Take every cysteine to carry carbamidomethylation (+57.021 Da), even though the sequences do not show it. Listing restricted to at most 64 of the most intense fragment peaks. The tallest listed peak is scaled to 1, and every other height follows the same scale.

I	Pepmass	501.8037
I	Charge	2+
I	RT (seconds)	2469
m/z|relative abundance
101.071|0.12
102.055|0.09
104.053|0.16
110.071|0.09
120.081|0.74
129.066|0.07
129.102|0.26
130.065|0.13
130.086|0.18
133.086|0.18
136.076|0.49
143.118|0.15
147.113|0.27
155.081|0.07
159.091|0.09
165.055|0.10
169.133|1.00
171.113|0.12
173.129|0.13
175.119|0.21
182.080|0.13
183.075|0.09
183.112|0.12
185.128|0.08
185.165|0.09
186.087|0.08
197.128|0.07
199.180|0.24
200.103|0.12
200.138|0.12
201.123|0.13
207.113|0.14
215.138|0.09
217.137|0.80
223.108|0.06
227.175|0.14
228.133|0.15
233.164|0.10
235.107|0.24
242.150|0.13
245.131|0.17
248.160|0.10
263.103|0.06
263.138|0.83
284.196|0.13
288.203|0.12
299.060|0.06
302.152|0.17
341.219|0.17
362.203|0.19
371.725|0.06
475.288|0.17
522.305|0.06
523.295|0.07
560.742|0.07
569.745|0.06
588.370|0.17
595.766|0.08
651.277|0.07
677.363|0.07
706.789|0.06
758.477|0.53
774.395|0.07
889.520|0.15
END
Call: LMGLLLNTK
Probability: 99%
Modifications: none; Molecular formula: C45H83N11O12S; Monoisotopic mass: 1001.5943 Da; Error: -1.5 ppm; Matched intensity: 32%; Bonds covered: 8 of 8; Neutral mass: 1001.593 Da; Order not fixed by the main ion series: none
Ions assigned: 147.113 y1 | 248.160 y2 | 362.203 y3 | 475.288 y4 | 588.370 y5 | 758.477 y7 | 889.520 y8 | 245.131 b2 | 302.152 b3 | 129.102 y1-H2O | 130.086 y1-NH3 | 217.137 a2 | 284.196 internal GLL | 341.219 internal LLN | 104.053 Imm-M

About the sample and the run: Material from Arabidopsis thaliana was analysed. The sample: material: anthers; time: flower stage 12-15; genotype: QQS overexpression (35S:QQS-Flag); extract: anti-FLAG immunoprecipitation. Protease: trypsin. The fragmentation method was HCD, and the measurements were made on LTQ.